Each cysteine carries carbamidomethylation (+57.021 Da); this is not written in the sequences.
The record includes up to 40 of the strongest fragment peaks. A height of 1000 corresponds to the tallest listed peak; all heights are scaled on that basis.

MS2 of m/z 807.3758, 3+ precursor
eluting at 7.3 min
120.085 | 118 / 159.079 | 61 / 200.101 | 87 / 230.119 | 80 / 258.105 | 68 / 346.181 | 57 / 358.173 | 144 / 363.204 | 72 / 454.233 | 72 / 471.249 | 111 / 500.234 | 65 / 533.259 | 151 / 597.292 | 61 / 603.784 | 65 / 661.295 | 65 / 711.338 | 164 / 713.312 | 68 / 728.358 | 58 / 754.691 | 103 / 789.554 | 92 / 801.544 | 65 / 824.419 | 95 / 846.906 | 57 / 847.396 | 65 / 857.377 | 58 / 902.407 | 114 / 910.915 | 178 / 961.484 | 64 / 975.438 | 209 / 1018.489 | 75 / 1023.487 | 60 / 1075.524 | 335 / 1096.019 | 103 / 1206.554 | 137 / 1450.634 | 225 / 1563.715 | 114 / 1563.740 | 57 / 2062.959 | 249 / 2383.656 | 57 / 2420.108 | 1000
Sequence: SAAQLEQEIEDMGGHLNAYTSR (confidence 99%)
Modified residues: none; Calculated monoisotopic mass: 2419.1074 Da; Bonds covered: 17 of 21; Observed mass: 2419.106 Da
Assignments:
b2 159.079
AQ internal 200.101
b4 358.173
y3 363.204
b5-NH3 454.233
b5 471.249
LEQE internal 500.234
y5 597.292
y11 2+ 603.784
y12 2+ 661.295
y6 711.338
b7 728.358
y7 824.419
y16-NH3 2+ 902.407
y16 2+ 910.915
y8 961.484
y17 2+ 975.438
y9 1018.489
y10 1075.524
y19 2+ 1096.019
y11 1206.554
y13 1450.634
y14 1563.715
y18 2062.959
p 2420.108

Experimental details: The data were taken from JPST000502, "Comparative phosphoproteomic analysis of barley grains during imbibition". Sample details: organism: Hordeum vulgare; strain: Golden Promise; material: embryo; extract: phosphopeptide enrichment (HAMMOC, titania). The proteins underwent trypsin digestion. For these measurements the instrument was TripleTOF 5600.